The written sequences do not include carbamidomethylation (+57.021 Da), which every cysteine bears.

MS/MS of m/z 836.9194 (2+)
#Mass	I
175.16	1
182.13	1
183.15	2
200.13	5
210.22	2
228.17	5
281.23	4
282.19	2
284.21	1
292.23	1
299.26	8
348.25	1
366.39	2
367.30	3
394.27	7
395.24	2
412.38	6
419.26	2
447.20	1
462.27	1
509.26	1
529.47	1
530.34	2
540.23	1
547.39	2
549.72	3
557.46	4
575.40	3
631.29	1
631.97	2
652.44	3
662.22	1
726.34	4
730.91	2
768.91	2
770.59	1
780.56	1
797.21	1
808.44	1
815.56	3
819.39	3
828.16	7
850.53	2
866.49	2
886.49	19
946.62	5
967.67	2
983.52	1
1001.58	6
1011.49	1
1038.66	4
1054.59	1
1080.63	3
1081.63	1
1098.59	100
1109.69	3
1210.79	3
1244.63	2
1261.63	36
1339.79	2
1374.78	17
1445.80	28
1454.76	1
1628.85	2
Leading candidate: QVALYPDAYTNYVR
Probability: 0.80
Not ruled out: QVAIYPDAYTNYVR (prob. 0.20)
Mass alone cannot separate the I and L versions.
Explained peaks (first sequence): 175.16 -> y1, 200.13 -> a2, 210.22 -> b2-18, 228.17 -> b2, 281.23 -> b3-18, 299.26 -> b3, 394.27 -> b4-18, 412.38 -> b4, 549.72 -> y9(2+), 557.46 -> b5-18, 575.40 -> b5, 652.44 -> y5, 815.56 -> y6, 828.16 -> p-18(2+), 886.49 -> y7, 1001.58 -> y8, 1080.63 -> y9-18, 1098.59 -> y9, 1244.63 -> y10-17, 1261.63 -> y10, 1374.78 -> y11, 1445.80 -> y12

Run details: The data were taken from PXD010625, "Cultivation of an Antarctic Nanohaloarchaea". The sample: run type: fraction series; organism: Candidatus Nanohaloarchaeum antarcticus with Halorubrum lacusprofundi (enrichment co-culture); material: cells (whole cell protein extract); extract: SDS-PAGE gel slice, in-gel trypsin digest; fraction: gel slice 175-315 kDa. Protein cleavage by trypsin. The spectra were recorded on Orbitrap Fusion Lumos. MS2 resolution: low (0.5 m/z tolerance).